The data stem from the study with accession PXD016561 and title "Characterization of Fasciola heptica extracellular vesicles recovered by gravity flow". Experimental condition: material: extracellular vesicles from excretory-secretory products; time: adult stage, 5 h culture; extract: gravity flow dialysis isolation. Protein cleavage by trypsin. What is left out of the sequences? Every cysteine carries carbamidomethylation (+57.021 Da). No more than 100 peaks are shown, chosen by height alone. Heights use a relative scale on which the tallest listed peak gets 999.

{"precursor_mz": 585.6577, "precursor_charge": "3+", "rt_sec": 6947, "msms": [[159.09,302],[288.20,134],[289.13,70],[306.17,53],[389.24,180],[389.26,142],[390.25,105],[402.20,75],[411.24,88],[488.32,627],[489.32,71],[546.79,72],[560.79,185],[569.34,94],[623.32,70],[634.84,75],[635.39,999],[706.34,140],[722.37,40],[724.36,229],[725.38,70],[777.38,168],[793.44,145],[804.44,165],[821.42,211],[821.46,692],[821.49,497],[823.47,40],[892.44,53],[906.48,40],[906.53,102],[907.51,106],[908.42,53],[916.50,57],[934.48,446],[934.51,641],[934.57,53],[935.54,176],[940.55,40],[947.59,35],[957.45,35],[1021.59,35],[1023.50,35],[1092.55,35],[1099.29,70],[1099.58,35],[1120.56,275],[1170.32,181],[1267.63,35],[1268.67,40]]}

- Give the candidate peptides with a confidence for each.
  VLTHGDTPLWFVTIR (99%)

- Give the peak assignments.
  - W immonium, 159.09
- y2, 288.20
- y3, 389.24
- b8-H2O^2+, 402.20
- y6^2+, 411.24
- y4, 488.32
- y4 M+1, 489.32
- b10^2+, 560.79
- b6, 623.32
- y5, 635.39
- b7-H2O, 706.34
- b7, 724.36
- b13-H2O^2+, 725.38
- y6-NH3, 804.44
- b8, 821.42
- y6, 821.46
- b9-H2O, 916.50
- b9, 934.48
- y7, 934.57
- b10, 1120.56
- b11, 1267.63

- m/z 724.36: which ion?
  m/z 724.36 is due to b7, that is, the first 7 residues (VLTHGDT), charge 1+.

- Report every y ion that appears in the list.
  y2, y3, y4, y5, y6 and y7.

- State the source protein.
  Carboxypeptidase (D915_001069, A0A4E0RK57), residues 449 to 463.

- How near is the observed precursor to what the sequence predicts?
  The computed m/z is 585.6578; the error is therefore -0.2 ppm.